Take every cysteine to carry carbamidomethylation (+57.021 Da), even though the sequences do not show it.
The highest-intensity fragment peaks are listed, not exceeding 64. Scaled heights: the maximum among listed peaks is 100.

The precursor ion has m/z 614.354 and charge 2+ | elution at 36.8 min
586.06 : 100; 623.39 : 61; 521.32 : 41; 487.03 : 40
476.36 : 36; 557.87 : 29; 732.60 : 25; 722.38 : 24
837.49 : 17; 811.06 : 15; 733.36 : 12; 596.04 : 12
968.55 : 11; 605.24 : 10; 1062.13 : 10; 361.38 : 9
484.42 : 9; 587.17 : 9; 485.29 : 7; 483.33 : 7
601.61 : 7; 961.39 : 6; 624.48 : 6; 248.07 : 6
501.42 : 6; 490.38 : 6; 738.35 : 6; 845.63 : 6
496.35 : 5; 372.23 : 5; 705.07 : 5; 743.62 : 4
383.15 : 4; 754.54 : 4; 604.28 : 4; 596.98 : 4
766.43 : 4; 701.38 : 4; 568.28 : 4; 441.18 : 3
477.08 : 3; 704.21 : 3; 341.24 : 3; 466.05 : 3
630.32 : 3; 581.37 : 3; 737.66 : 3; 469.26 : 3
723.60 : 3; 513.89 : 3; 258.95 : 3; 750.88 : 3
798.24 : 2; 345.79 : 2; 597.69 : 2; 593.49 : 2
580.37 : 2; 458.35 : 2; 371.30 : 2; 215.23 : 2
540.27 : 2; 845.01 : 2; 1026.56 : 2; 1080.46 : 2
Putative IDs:
1) ADPVILEPVFK (confidence 0.90)
Mods: none | Elemental formula: C59H94N12O16 | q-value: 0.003 | Source protein: Elongation factor G (fusA_2, A0A1F2PEN7) | Position in protein: 595-605 | Precursor neutral mass: 1226.693 Da
Fragment matches:
383.15 → b_4
490.38 → y_4
496.35 → b_5
521.32 → y_9(2+)
581.37 → a_6
605.24 → parent-H2O(2+)
732.60 → y_6
738.35 → b_7
845.63 → y_7

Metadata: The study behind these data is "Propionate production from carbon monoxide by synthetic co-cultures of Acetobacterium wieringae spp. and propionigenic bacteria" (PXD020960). Species listed for the study: Acetobacterium wieringae and Anaerotignum neopropionicum DSM 3847. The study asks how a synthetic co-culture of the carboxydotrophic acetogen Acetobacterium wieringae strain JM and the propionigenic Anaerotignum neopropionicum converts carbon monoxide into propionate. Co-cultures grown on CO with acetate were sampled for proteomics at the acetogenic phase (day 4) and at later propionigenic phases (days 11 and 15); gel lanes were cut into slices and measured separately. Conditions of this sample: strain: Acetobacterium wieringae strain JM + Anaerotignum neopropionicum DSM 3847; material: cell pellet; treatment: carbon monoxide with 20 mM acetate; medium: basal medium with 1 mM formate, 0.1 g/L yeast extract, 20 mM acetate, CO/N2/CO2 (50:30:20) headspace; time: day 4; extract: SDS lysate, in-gel trypsin digest; fraction: gel slice 1. Protease for the digest: trypsin. Mass spectrometer LTQ Orbitrap, fragmentation CID. Fragment m/z values are accurate only to about 0.5.